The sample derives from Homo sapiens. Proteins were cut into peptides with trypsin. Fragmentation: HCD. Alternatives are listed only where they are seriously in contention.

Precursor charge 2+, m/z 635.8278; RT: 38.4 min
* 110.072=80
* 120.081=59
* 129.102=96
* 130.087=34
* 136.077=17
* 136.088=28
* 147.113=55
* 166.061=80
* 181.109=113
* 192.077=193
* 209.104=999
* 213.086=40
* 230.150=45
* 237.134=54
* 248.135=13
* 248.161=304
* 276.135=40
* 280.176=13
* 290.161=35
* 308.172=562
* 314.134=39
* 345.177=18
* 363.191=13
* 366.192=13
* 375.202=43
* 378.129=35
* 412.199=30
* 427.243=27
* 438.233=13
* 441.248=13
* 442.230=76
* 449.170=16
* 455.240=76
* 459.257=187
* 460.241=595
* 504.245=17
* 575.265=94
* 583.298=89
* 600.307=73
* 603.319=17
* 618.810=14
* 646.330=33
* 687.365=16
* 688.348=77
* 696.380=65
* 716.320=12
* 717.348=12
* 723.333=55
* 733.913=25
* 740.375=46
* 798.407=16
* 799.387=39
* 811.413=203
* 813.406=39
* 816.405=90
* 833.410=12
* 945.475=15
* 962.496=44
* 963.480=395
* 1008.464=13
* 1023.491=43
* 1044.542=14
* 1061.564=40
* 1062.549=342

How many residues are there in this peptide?
It has 11 residues.

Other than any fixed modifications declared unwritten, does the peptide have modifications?
Yes, the peptide is modified: deamidation on N9.

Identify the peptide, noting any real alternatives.
AHVFQIDPN(+0.98)TK - 0.99

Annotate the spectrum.
147.113  y1+
248.161  y2+
363.191  y3+
460.241  y4+
575.265  y5+
688.348  y6+
816.405  y7+
963.480  y8+
1062.549  y9+
600.307  y10++
209.104  b2+
308.172  b3+
455.240  b4+
583.298  b5+
696.380  b6+
811.413  b7+
1023.491  b9+
129.102  y1-H2O+
130.087  y1-NH3+
230.150  y2-H2O+
345.177  y3-H2O+
442.230  y4-H2O+
798.407  y7-H2O+
799.387  y7-NH3+
945.475  y8-H2O+
1044.542  y9-H2O+
290.161  b3-H2O+
181.109  a2+
280.176  a3+
427.243  a4+
213.086  internal DP
237.134  internal HV
276.135  internal FQ
314.134  internal PN(+0.98)T
375.202  internal VFQ
504.245  internal FQID
110.072  imm(H)
120.081  imm(F)